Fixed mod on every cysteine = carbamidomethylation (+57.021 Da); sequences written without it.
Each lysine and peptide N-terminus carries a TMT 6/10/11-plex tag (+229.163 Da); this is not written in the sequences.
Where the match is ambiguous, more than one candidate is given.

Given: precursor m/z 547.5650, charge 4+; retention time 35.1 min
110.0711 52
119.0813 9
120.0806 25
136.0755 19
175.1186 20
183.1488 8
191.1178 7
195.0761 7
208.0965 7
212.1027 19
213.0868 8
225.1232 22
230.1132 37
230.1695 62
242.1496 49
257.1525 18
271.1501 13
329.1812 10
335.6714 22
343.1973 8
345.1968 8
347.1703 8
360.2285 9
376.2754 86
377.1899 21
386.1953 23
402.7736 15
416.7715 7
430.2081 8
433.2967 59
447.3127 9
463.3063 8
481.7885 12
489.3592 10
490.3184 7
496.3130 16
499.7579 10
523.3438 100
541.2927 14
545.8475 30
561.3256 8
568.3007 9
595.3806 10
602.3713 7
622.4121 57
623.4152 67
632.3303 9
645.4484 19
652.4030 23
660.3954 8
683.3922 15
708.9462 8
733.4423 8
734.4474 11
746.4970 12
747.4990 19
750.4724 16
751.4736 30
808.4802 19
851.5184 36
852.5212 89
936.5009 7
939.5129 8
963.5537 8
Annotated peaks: 376.2754 is y1, 496.3130 is y4 2+, 545.8475 is y5 2+, 595.3806 is y6 2+, 652.4030 is y7 2+, 708.9462 is y8 2+, 541.2927 is b3, 271.1501 is b3 2+, 335.6714 is b4 2+, 386.1953 is b5 2+, 499.7579 is b7 2+, 377.1899 is b5-H2O 2+, 329.1812 is int(TLN), 110.0711 is imm. H, 230.1695 is tag ion
Best candidate: SSHETLNVVEEKK
Probability correct: 90%
Modified residues: only the fixed ones
Elemental formula: C87[13C]12H166N21[15N]3O30
Precursor error: -9.4 ppm
Intensity explained: 29%
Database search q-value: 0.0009
Protein's organism: Mus musculus
Residues whose order the peaks leave open: S1-H3, E10-K12

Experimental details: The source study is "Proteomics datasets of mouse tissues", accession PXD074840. The analysed material came from Mus musculus. Tissue lysis in RIPA, acetone precipitation, trypsin digestion, TMT11plex labelling, ZIC-HILIC glycopeptide enrichment; Vanquish Neo nanoLC, Orbitrap Exploris 240, DDA stepped HCD. Conditions of this sample: strain: C57BL/6N; sex: male and female mixed in TMT set. Enzymatic digestion was performed using trypsin. Run on Orbitrap Exploris 240, fragmented with HCD.